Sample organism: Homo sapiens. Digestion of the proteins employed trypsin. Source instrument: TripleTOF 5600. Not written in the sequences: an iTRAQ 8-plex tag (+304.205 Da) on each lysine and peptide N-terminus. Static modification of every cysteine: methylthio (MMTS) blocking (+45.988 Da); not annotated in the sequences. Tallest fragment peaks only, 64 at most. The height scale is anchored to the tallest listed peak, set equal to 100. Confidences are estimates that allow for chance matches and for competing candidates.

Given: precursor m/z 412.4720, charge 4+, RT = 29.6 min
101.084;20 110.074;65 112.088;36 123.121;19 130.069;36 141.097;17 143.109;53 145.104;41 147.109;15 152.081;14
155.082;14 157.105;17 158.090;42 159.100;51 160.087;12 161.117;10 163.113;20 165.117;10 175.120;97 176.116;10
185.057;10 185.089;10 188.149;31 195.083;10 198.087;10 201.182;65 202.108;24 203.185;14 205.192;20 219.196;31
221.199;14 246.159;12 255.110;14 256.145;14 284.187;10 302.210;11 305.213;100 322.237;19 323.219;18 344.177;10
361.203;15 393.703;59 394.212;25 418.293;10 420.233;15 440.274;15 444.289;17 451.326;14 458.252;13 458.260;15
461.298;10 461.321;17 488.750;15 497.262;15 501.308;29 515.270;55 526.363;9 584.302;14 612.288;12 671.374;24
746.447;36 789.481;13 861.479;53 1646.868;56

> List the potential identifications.
RGLDDDRGPWR, firm

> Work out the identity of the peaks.
112.088 (imm. R-NH3) | 158.090 (y1-NH3) | 175.120 (y1) | 305.213 (tag ion) | 344.177 (y2-NH3) | 361.203 (y2) | 393.703 (y6^2+) | 458.252 (y3) | 461.321 (b1) | 488.750 (b6^2+) | 497.262 (y4-H2O) | 501.308 (b2-NH3) | 515.270 (y4) | 671.374 (y5) | 746.447 (b4) | 861.479 (b5) | 1646.868 (parent)